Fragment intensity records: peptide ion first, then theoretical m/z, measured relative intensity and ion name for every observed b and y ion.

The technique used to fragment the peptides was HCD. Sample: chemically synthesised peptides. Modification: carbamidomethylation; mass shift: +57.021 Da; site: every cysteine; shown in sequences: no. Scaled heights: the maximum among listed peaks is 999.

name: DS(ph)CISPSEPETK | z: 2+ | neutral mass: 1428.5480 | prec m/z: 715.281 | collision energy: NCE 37
Ion m/z | Int. | label
----- | ----- | -----
147.113 | 110 | y1
248.160 | 310 | y2
394.195 | 20 | y7(2+)
474.256 | 999 | y4
603.298 | 70 | y5
690.330 | 100 | y6
787.383 | 619 | y7
874.415 | 669 | y8
987.499 | 100 | y9
//

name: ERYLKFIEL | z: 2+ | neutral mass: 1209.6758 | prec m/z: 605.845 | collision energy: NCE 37
Ion m/z | Int. | label
----- | ----- | -----
132.102 | 189 | y1
286.151 | 178 | b2
345.700 | 78 | b5(2+)
419.235 | 477 | b6(2+)
449.214 | 122 | b3
475.777 | 122 | b7(2+)
540.298 | 44 | b8(2+)
562.298 | 488 | b4
690.393 | 999 | b5
837.462 | 611 | b6
950.546 | 155 | b7
//

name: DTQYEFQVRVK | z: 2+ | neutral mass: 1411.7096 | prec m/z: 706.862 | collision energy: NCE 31
Ion m/z | Int. | label
----- | ----- | -----
147.113 | 160 | y1
217.082 | 210 | b2
246.181 | 110 | y2
345.140 | 310 | b3
402.282 | 350 | y3
501.351 | 240 | y4
508.204 | 200 | b4
534.795 | 120 | y8(2+)
598.825 | 240 | y9(2+)
629.409 | 350 | y5
637.246 | 90 | b5
649.349 | 250 | y10(2+)
776.478 | 789 | y6
784.315 | 30 | b6
905.520 | 859 | y7
1068.584 | 999 | y8
1167.543 | 60 | b9
1196.642 | 180 | y9
1266.611 | 30 | b10
//

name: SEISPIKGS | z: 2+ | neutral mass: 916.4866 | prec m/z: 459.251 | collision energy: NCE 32
Ion m/z | Int. | label
----- | ----- | -----
106.050 | 20 | y1
163.071 | 20 | y2
217.082 | 999 | b2
251.155 | 160 | y5(2+)
291.166 | 609 | y3
294.671 | 50 | y6(2+)
330.166 | 80 | b3
404.250 | 70 | y4
417.198 | 40 | b4
501.303 | 629 | y5
588.335 | 589 | y6
701.419 | 220 | y7
812.451 | 20 | b8
//

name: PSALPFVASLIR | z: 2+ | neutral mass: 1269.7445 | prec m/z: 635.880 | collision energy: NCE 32
Ion m/z | Int. | label
----- | ----- | -----
175.119 | 60 | y1
185.092 | 90 | b2
256.129 | 609 | b3
369.213 | 160 | b4
451.777 | 60 | y8(2+)
466.266 | 10 | b5
488.319 | 20 | y4
559.356 | 60 | y5
658.425 | 50 | y6
805.493 | 50 | y7
902.546 | 999 | y8
1015.630 | 60 | y9
1086.667 | 60 | y10
1173.699 | 70 | y11
//

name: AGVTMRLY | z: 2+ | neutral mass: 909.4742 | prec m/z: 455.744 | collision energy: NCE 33
Ion m/z | Int. | label
----- | ----- | -----
129.066 | 60 | b2
182.081 | 70 | y1
228.134 | 60 | b3
295.165 | 20 | y2
329.182 | 20 | b4
451.266 | 80 | y3
582.307 | 290 | y4
616.324 | 50 | b6
683.354 | 999 | y5
782.423 | 110 | y6
839.444 | 200 | y7
//

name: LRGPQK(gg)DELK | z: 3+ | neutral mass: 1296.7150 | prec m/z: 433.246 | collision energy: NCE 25
Ion m/z | Int. | label
----- | ----- | -----
147.113 | 480 | y1
212.637 | 10 | b4(2+)
260.197 | 669 | y2
270.192 | 240 | b2
276.666 | 240 | b5(2+)
327.214 | 160 | b3
373.706 | 110 | y5(2+)
389.239 | 260 | y3
397.735 | 310 | b6(2+)
424.267 | 30 | b4
437.735 | 20 | y6(2+)
455.249 | 190 | b7(2+)
486.261 | 130 | y7(2+)
504.266 | 999 | y4
514.772 | 190 | y8(2+)
519.770 | 380 | b8(2+)
552.325 | 579 | b5
576.312 | 230 | b9(2+)
746.404 | 649 | y5
794.463 | 40 | b6
874.463 | 70 | y6
1038.533 | 50 | b8
//

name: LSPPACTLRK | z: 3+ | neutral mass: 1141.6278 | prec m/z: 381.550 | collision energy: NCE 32
Ion m/z | Int. | label
----- | ----- | -----
147.113 | 100 | y1
201.123 | 230 | b2
303.214 | 40 | y2
339.192 | 50 | y5(2+)
374.710 | 90 | y6(2+)
416.298 | 60 | y3
423.237 | 999 | y7(2+)
471.763 | 609 | y8(2+)
515.279 | 10 | y9(2+)
517.346 | 150 | y4
677.376 | 410 | y5
748.413 | 509 | y6
845.466 | 899 | y7
//

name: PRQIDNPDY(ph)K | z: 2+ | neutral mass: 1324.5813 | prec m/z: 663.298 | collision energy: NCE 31
Ion m/z | Int. | label
----- | ----- | -----
147.113 | 180 | y1
254.161 | 120 | b2
362.690 | 40 | b6(2+)
382.220 | 50 | b3
390.142 | 999 | y2
468.730 | 220 | b8(2+)
495.304 | 110 | b4
505.169 | 80 | y3
590.245 | 130 | b9(2+)
602.222 | 410 | y4
610.331 | 779 | b5
716.265 | 370 | y5
724.374 | 579 | b6
821.426 | 40 | b7
831.292 | 80 | y6
936.453 | 849 | b8
944.376 | 30 | y7
1072.435 | 10 | y8
1179.483 | 160 | b9
//

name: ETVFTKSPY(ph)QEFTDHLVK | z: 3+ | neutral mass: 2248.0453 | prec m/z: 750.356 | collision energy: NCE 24
Ion m/z | Int. | label
----- | ----- | -----
147.113 | 230 | y1
231.098 | 270 | b2
246.181 | 70 | y2
330.166 | 80 | b3
430.237 | 80 | y7(2+)
496.324 | 50 | y4
567.249 | 40 | b9(2+)
611.351 | 80 | y5
712.399 | 280 | y6
772.345 | 390 | y12(2+)
836.393 | 270 | y13(2+)
859.467 | 340 | y7
886.916 | 559 | y14(2+)
960.451 | 999 | y15(2+)
988.510 | 150 | y8
1009.985 | 579 | y16(2+)
1051.977 | 270 | b17(2+)
//

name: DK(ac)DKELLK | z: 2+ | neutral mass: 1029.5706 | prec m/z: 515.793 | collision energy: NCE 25
Ion m/z | Int. | label
----- | ----- | -----
147.113 | 999 | y1
260.197 | 300 | y2
286.140 | 340 | b2
373.226 | 10 | y6(2+)
373.281 | 230 | y3
386.198 | 50 | b6(2+)
401.167 | 230 | b3
442.740 | 40 | b7(2+)
458.279 | 919 | y7(2+)
502.324 | 120 | y4
529.262 | 40 | b4
630.419 | 220 | y5
658.304 | 270 | b5
745.445 | 579 | y6
771.388 | 509 | b6
884.472 | 689 | b7
//

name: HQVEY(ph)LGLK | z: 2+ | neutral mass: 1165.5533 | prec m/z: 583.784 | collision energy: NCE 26
Ion m/z | Int. | label
----- | ----- | -----
147.113 | 250 | y1
260.197 | 60 | y2
266.125 | 659 | b2
317.218 | 100 | y3
365.193 | 110 | b3
401.691 | 20 | y6(2+)
430.302 | 70 | y4
454.189 | 10 | b7(2+)
494.236 | 60 | b4
515.254 | 110 | y8(2+)
673.332 | 100 | y5
737.265 | 60 | b5
802.375 | 210 | y6
850.349 | 50 | b6
901.443 | 999 | y7
907.371 | 190 | b7
1020.455 | 280 | b8
1029.502 | 110 | y8
//

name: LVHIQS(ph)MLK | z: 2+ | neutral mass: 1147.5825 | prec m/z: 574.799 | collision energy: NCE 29
Ion m/z | Int. | label
----- | ----- | -----
147.113 | 490 | y1
213.160 | 180 | b2
260.197 | 150 | y2
350.219 | 669 | b3
463.303 | 70 | b4
468.722 | 999 | y7(2+)
799.378 | 190 | y6
936.437 | 310 | y7
1002.484 | 100 | b8
//